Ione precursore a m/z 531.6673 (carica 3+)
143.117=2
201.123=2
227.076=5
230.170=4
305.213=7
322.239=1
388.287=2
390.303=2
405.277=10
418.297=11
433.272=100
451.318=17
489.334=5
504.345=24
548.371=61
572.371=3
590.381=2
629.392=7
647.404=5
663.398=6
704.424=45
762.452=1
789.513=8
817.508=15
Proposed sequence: [TMTpro]-IATGGIIDPK[TMTpro], probability 0.99
Elemental formula: C60[13C]14H127N13[15N]4O20
Theoretical neutral mass: 1591.9794 Da
Error: +0.4 ppm
Share of listed intensity explained: 57%
Source protein: Desmoplakin (Dsp, F1LMV6)
Organism: Rattus norvegicus
Cleavage: one end was not made by the enzyme
Peak annotations: y2 (548.371), b5 (704.424), y1 (451.318), b6 (817.508), b1 (418.297), a6 (789.513), whole tag (305.213), b4-H2O (629.392), y3 (663.398), b2 (489.334), b4 (647.404), b3-H2O (572.371), b3 (590.381), a1 (390.303)

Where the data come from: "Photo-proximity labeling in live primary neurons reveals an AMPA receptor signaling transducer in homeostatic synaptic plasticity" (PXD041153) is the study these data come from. In terms of species, the sample is from Rattus norvegicus. Photo-proximity labeling with antibody-conjugated flavin photocatalysts was used in live primary rat neurons to biotinylate and recover proteins near the GluA1 subunit of AMPA receptors. Enriched proteins were quantified by TMT multiplexed proteomics to find interactors, leading to a calcium sensor involved in homeostatic plasticity. Sample details: material: primary neurons. Enzyme used for proteolysis: trypsin. The measurements were made on Orbitrap Exploris 480. Fragment m/z values are singly charged equivalents where a charge could be assigned, and as recorded otherwise.